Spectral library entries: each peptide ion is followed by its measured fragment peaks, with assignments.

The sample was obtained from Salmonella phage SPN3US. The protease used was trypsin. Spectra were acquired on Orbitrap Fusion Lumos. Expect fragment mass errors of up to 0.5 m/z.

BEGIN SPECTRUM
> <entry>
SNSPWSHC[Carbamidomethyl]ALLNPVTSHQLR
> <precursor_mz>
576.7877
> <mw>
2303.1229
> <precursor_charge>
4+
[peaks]
110.15(11) "imm(H)" | 115.15(12) | 120.18(23) | 129.17(9) | 136.20(16)
157.15(28) "y1-H2O" | 167.21(11) | 169.20(22) | 173.19(12) | 174.14(10)
175.14(12) "y1" | 185.17(26) | 197.23(12) | 199.24(7) | 200.21(10)
201.20(8) | 202.13(57) "b2" | 217.24(28) | 218.24(8) | 219.23(22)
220.21(6) | 228.22(11) | 244.11(7) | 245.18(8) | 247.23(12)
249.18(9) | 272.18(7) "b3-NH3" | 277.25(13) | 289.19(14) "b3" | 298.22(10)
320.84(7) "y5^2+" | 341.21(9) | 345.20(7) | 361.20(6) | 362.22(7)
369.31(7) | 370.39(15) | 371.32(20) "y6^2+" | 375.24(7) | 412.55(14)
413.51(7) | 416.32(12) "y3" | 426.70(13) | 447.34(7) | 456.34(12)
460.41(14) | 461.33(8) | 469.29(60) "y8^2+" | 469.94(35) | 482.33(9)
483.36(10) | 488.35(8) | 491.96(7) | 496.53(7) | 504.81(14)
509.34(9) | 517.60(17) | 526.50(34) "y9^2+" | 531.62(8) | 532.35(7)
540.45(27) | 549.39(12) | 553.40(20) "y4" | 559.24(10) | 561.48(7)
562.43(7) | 568.10(12) | 569.38(8) | 571.13(7) | 583.71(9)
588.55(8) | 601.43(7) | 618.54(9) | 640.39(35) "y5" | 641.31(11)
666.99(12) | 673.02(29) "y17^3+ or b18^3+" | 674.35(11) | 675.48(12) | 679.33(9)
701.84(11) | 726.73(10) | 739.34(7) | 741.38(100) "y6" | 742.35(30) "y6 13C"
755.20(9) "y13^2+" | 765.43(8) | 840.45(15) "y7" | 841.42(9) "y7 13C" | 850.34(7)
852.36(10) | 906.44(13) | 907.41(10) | 908.43(18) | 937.45(46) "y8"
938.42(20) "y8 13C" | 939.35(14) | 1051.38(10) | 1052.41(11) | 1079.44(7)
END SPECTRUM
Conf.: 0.99

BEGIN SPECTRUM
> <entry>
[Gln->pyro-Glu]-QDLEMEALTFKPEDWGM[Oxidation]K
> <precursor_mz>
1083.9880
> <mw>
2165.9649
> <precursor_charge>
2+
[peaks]
120.15(23) "imm(F)" | 129.16(31) "y1-H2O" | 130.13(22) | 136.03(59) | 147.07(24) "y1"
159.06(27) "imm(W)" | 175.12(39) | 183.18(20) | 185.12(25) | 197.18(15)
199.08(21) "a2" | 200.17(16) | 201.10(25) | 212.10(32) | 213.16(22)
228.17(15) | 230.11(16) | 243.15(35) | 261.15(34) | 268.15(17)
270.27(25) | 272.14(20) | 284.19(22) | 286.30(19) | 288.10(23)
294.08(15) "y2" | 298.20(20) | 299.15(20) | 314.28(16) | 315.20(18)
325.20(22) | 327.10(28) | 328.23(16) | 332.06(24) | 340.10(39) "b3"
341.10(17) | 351.27(16) "y3" | 357.14(17) | 359.14(17) | 389.20(18)
397.11(19) | 398.11(24) | 404.26(21) | 412.20(15) | 413.19(18)
415.18(17) | 417.22(16) | 426.32(16) | 428.23(17) | 429.12(25)
441.11(19) "a4" | 446.26(17) | 456.25(17) | 469.13(100) "b4" | 473.19(32)
485.19(16) | 486.27(20) | 499.23(16) | 506.22(16) | 537.28(40) "y4"
540.28(18) | 544.26(15) | 567.31(15) | 598.36(17) | 600.17(43) "b5"
615.34(39) | 616.32(18) | 626.19(21) | 630.35(20) | 631.30(24)
638.35(16) | 651.36(20) | 652.41(16) | 671.36(17) | 676.17(17)
696.41(15) | 715.37(17) | 720.03(16) "y12^2+" | 728.21(16) | 729.24(50) "b6"
785.41(21) | 786.27(17) | 800.36(37) "b7" | 814.32(50) | 815.28(20)
832.40(17) | 845.43(20) | 878.25(61) "y7" | 879.34(17) "y7 13C" | 919.47(18)
942.56(24) | 944.35(16) | 1006.44(25) "y8" | 1039.48(16) | 1040.42(15)
1042.85(23) | 1051.98(31) | 1074.85(25) "parent-H2O^2+" | 1240.48(23) | 1241.57(24)
END SPECTRUM
Conf.: 0.99